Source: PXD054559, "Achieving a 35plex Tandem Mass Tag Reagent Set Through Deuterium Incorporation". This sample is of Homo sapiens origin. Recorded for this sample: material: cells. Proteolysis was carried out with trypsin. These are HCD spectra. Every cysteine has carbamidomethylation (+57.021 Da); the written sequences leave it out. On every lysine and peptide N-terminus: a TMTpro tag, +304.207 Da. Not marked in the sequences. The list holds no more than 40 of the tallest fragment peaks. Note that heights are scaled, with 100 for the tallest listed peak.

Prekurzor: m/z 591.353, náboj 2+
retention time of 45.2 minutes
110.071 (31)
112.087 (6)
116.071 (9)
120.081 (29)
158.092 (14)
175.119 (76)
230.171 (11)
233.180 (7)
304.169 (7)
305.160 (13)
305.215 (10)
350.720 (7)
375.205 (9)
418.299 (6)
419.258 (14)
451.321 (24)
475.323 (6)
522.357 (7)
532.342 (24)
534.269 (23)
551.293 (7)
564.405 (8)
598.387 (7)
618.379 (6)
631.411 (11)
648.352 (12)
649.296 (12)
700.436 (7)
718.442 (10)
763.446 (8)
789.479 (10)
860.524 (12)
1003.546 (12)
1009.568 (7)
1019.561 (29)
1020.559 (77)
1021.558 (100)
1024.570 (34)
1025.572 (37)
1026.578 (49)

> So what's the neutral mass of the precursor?
1180.691 Da; that is (m/z − 1.00728) times 2.

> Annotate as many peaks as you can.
[(112.087, "immonium R-NH3"), (120.081, "immonium F"), (158.092, "y1-NH3"), (175.119, "y1"), (305.160, "y2-NH3"), (305.215, "whole tag"), (419.258, "b1"), (532.342, "b2"), (534.269, "y5-NH3"), (551.293, "y5"), (631.411, "b3"), (700.436, "b4-H2O"), (718.442, "b4"), (763.446, "y7"), (789.479, "b5"), (860.524, "b6")]

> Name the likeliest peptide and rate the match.
NLVSAAFR [99%]

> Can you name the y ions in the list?
y1, y5 and y7.

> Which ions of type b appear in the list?
b1, b2, b3, b4, b5 and b6.

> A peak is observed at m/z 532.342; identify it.
The signal at m/z 532.342 corresponds to b2, namely the first 2 residues (NL), charge 1+.

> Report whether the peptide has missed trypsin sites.
None.